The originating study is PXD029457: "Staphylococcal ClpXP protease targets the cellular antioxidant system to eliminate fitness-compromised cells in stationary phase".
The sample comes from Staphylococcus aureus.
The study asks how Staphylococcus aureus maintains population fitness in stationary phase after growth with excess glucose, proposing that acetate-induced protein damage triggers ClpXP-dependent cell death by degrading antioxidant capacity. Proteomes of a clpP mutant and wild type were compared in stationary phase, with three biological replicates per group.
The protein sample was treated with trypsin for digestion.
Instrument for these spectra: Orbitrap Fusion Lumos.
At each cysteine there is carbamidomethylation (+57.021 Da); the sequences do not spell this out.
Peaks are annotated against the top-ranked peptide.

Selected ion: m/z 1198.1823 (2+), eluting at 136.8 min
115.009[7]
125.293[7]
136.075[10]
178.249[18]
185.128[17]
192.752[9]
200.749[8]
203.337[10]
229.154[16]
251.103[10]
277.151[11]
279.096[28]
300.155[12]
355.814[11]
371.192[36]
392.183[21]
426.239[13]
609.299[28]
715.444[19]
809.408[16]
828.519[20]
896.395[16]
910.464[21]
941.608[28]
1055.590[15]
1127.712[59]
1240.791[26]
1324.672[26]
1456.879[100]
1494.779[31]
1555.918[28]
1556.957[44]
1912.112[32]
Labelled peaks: y6 (715.444), y7 +I (828.519), y8 +L (941.608), y10 +SV (1127.712), y11 +L (1240.791), y13 +SE (1456.879), y14 +V (1555.918), y17 +NNQ (1912.112), b2 +AI (185.128), b4 +AD (371.192), IAD internal (300.155)
Top hit: AIADINNQVSELSVLIASK(+42.01)VLR, probability 0.35
Observed mass: 2394.350 Da